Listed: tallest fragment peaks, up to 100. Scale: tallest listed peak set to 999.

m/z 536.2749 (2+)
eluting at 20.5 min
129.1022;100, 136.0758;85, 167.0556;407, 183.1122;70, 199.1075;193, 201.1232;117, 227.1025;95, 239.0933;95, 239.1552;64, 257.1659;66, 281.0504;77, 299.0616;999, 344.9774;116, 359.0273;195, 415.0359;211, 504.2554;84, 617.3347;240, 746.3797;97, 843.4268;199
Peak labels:
201.1232: a2
504.2554: y4
617.3347: y5
746.3797: y6
843.4268: y7
Suggested sequence: EVPELNTNR (near certain)
PTMs: none | Formula: C44H74N14O17 | Theoretical neutral mass: 1070.5356 Da | Mass error: -0.4 ppm | Measured neutral mass: 1070.535 Da | Stretches of unproven order: E1-V2, N6-R9

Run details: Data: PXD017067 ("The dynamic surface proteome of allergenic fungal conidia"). Recorded for this sample: material: resting conidia. Peptides were generated by digestion with trypsin. Source instrument: Q Exactive.